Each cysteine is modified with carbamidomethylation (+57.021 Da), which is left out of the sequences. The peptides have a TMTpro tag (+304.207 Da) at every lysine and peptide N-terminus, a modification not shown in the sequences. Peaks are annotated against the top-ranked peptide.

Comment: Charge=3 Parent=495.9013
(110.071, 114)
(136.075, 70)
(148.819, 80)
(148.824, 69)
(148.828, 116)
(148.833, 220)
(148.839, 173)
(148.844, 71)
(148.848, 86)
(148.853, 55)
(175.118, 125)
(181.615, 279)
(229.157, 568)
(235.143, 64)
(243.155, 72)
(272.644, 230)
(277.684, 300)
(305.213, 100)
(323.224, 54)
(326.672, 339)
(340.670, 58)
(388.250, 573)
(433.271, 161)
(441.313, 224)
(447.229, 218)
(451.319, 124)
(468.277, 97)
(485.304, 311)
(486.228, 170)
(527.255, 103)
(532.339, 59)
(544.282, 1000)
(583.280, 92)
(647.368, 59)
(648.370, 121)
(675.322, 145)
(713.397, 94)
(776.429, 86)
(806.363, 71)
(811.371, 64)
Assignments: 175.118: y1, 447.229: y4, 544.282: y5, 272.644: y5++, 675.322: y6, 806.363: y7, 486.228: b1, 583.280: b2, 811.371: b4, 527.255: y5-NH3, 485.304: b2-H3PO4, 713.397: b4-H3PO4, 305.213: intact tag
Peptide: T(ph)PPMMPGSQR (prob. 99%)
Mass error: -1.4 ppm; Matched intensity: 39%; Protein: Erbin (ERBIN, Q96RT1); Protein positions: 1116-1125; Precursor neutral mass: 1484.682 Da

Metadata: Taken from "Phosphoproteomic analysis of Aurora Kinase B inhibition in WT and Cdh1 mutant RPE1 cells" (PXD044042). Organism: Homo sapiens. Proteins were proteolysed with trypsin. Precursors were fragmented using HCD; instrument: Orbitrap Eclipse.